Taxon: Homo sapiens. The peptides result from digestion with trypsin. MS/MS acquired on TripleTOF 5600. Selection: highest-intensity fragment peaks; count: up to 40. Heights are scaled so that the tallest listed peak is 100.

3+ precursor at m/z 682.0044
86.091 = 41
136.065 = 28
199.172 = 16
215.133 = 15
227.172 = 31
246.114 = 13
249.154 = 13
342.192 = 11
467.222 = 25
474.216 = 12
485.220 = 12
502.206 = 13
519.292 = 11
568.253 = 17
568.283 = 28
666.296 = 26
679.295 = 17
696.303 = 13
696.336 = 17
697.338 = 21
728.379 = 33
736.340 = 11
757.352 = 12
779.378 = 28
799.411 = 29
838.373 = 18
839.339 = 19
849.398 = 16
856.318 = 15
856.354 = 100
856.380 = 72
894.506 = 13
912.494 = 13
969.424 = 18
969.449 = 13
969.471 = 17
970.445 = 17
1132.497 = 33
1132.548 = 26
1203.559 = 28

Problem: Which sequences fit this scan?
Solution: ILLDDTGLAYIC(cam)QTYER - 99%

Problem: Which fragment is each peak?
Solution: 467.222 [y3+], 568.283 [y4+], 696.336 [y5+], 856.354 [y6+], 969.449 [y7+], 485.220 [y7++], 1132.497 [y8+], 1203.559 [y9+], 227.172 [b2+], 728.379 [b7+], 912.494 [b9+], 679.295 [y5-NH3+], 839.339 [y6-NH3+], 894.506 [b9-H2O+]

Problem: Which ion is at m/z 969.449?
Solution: Assignment for m/z 969.449: y7+, i.e. the last 7 residues (ICQTYER), charge 1+.

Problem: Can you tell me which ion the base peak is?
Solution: mz=856.354; ion=y6+; description=the last 6 residues (CQTYER), charge 1+

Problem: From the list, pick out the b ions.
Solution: b2, b7 and b9.